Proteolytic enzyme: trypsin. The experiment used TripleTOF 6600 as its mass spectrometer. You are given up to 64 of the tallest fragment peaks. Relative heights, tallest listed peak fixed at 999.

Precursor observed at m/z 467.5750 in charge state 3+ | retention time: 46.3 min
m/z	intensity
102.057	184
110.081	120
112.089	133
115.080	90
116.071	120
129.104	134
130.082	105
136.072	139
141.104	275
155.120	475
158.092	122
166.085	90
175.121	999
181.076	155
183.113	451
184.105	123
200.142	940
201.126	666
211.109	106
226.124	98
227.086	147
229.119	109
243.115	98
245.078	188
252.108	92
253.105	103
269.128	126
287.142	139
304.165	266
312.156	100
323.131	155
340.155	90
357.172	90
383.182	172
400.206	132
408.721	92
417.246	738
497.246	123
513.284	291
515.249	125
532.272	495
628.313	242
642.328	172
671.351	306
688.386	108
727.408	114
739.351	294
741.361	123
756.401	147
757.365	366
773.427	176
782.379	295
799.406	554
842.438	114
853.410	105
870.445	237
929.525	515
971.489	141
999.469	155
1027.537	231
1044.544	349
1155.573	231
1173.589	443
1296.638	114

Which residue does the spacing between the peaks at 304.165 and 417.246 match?
Here the gap is 113.081, a match for leucine or isoleucine (L/I) with its residue mass of 113.084.

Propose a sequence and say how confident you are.
NIEDIQRDIER, 0.99

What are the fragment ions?
175.12 y1 | 200.14 a2 | 417.25 y3 | 799.41 y6-17 | 929.53 y7 | 532.27 y4 | 1173.59 y9 | 1044.54 y8 | 671.35 y5-17 | 304.17 y2 | 1155.57 y9-18 | 245.08 internal ED | 112.09 imm(R-17) | 400.21 y6-17(2+) | 515.25 y4-17 | 158.09 y1-17 | 229.12 internal DI | 688.39 y5 | 211.11 b2-17 | 408.72 y6(2+) | 357.17 b3 | 340.16 b3-17

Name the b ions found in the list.
b3.